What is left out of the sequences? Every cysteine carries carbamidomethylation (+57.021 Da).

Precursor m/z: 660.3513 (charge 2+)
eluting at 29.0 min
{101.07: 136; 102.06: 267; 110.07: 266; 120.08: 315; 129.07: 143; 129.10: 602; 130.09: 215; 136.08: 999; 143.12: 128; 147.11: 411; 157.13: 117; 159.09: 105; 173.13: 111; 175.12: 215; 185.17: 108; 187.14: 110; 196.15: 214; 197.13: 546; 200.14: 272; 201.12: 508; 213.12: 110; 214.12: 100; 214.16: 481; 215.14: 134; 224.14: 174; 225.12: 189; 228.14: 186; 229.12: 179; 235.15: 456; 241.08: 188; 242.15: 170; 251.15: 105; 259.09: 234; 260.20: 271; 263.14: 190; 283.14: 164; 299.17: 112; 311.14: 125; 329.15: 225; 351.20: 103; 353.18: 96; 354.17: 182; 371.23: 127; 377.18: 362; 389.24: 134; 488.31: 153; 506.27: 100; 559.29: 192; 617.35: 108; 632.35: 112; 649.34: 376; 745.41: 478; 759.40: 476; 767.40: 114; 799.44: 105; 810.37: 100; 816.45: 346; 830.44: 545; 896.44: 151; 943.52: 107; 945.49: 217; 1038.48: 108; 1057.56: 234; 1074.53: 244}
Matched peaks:
y1 +R	175.12
y5	559.29
y7 +VT	759.40
y8 +A	830.44
y9 +L	943.52
y10 +N	1057.56
b2 +YV	263.14
b3 +N	377.18
a2	235.15
int. NLA	299.17
imm. E	102.06
imm. Y	136.08
Likeliest peptide: YVNLAVTPEGTR
ID confidence: confident
Modified residues: none
Calculated monoisotopic mass: 1318.6881 Da
Mass error: -0.1 ppm
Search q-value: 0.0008
Precursor neutral mass: 1318.688 Da

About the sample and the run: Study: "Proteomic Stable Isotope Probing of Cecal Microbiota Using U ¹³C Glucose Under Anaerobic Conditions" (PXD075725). Sample details: organism: mouse cecal microbiota; treatment: 100% U-13C glucose labelling; medium: deoxygenated M9 medium with 0.3 g/L sodium thioglycolate; setting: anaerobic incubation. The peptides result from digestion with trypsin. The instrument was Orbitrap Fusion Lumos, and the fragmentation method was HCD.